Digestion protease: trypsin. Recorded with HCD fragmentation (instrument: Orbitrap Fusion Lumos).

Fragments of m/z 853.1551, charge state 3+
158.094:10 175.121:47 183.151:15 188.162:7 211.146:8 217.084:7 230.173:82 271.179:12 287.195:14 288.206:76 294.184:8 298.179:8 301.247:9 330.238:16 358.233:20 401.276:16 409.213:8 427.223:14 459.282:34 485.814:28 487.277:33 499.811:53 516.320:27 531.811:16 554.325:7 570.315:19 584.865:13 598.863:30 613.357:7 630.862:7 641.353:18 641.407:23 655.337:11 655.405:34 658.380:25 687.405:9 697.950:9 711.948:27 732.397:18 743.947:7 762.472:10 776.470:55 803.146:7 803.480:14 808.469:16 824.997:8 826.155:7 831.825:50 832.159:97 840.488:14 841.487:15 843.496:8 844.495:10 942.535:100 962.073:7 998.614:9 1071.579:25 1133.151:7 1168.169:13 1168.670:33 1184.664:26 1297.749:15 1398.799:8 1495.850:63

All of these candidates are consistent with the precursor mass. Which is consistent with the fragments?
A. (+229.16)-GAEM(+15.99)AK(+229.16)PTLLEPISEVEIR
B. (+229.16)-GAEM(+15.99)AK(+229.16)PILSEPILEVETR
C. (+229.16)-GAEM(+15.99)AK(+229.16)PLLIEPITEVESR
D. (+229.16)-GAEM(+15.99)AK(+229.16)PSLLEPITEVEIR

Which one? A, (+229.16)-GAEM(+15.99)AK(+229.16)PTLLEPISEVEIR. Per candidate, the matched b and y ions number 18 for A, 7 for B, 7 for C and 9 for D.

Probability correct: 99%
Peaks accounted for:
  175.121 y1+
  288.206 y2+
  516.320 y4+
  732.397 y6+
  942.535 y8+
  1071.579 y9+
  1184.664 y10+
  1297.749 y11+
  1398.799 y12+
  1495.850 y13+
  287.195 b1+
  358.233 b2+
  487.277 b3+
  531.811 b6++
  630.862 b8++
  687.405 b9++
  743.947 b10++
  808.469 b11++
  158.094 y1-NH3+
  271.179 y2-NH3+
  570.315 b4-CH4SO+
  641.353 b5-CH4SO+
  998.614 b6-CH4SO+
  330.238 a2+
  459.282 a3+
  831.825 p-CH4SO+++
  183.151 int(PI-CO)
  211.146 int(PI)
  217.084 int(SE)
  298.179 int(PIS)
  427.223 int(EPIS)
  554.325 int(PTLLE)
  655.337 int(PISEVE)
  230.173 tag ion
  832.159 p-CH4SO+++ 13C